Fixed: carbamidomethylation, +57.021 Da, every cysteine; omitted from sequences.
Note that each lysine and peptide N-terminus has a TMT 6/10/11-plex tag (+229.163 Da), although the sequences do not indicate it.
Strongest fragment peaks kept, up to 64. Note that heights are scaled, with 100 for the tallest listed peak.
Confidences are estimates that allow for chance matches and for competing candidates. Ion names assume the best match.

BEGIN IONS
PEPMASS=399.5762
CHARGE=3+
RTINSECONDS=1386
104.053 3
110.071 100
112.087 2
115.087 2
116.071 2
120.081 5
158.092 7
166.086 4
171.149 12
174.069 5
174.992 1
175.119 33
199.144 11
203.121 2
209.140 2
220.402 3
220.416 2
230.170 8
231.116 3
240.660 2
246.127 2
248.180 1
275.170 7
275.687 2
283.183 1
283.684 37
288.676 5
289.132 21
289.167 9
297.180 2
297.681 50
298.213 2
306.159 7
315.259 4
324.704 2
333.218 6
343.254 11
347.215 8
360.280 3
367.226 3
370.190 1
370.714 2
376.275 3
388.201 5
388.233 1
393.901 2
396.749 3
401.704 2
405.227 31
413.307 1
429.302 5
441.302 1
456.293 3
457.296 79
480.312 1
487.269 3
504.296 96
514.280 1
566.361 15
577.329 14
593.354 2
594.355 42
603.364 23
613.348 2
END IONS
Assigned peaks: 175.119 [y1], 306.159 [y2], 405.227 [y3], 504.296 [y4], 603.364 [y5], 370.714 [y6^2], 343.254 [b1], 457.296 [b2], 594.355 [b3], 297.681 [b3^2], 347.215 [b4^2], 396.749 [b5^2], 158.092 [y1-NH3], 289.132 [y2-NH3], 388.201 [y3-NH3], 487.269 [y4-NH3], 577.329 [b3-NH3], 288.676 [b3-H2O^2], 289.167 [b3-NH3^2], 388.233 [b5-NH3^2], 315.259 [a1], 429.302 [a2], 566.361 [a3], 393.901 [p-NH3^3], 171.149 [internal VV-CO], 199.144 [internal VV], 203.121 [internal VM-CO], 231.116 [internal VM], 298.213 [internal VVV], 104.053 [immonium M], 110.071 [immonium H], 112.087 [immonium R-NH3], 230.170 [tag ion]
Putative peptide: INHVVVMR
Est. probability: 99%
Other contenders: n/a
Modifications: only the fixed ones; Molecular formula: C50[13C]4H94N15[15N]O12S; Calculated mass: 1195.7062 Da; Mass error: +0.4 ppm; Bond coverage: 7 of 7; Residues whose order the peaks leave open: none

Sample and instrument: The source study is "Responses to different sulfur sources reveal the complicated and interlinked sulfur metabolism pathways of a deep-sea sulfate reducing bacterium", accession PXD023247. Taxon: Oceanidesulfovibrio marinus. Sample details: run type: fraction series; strain: CS1; material: cells. Digestion of the proteins employed trypsin. Fragmentation: HCD; instrument: Q Exactive Plus.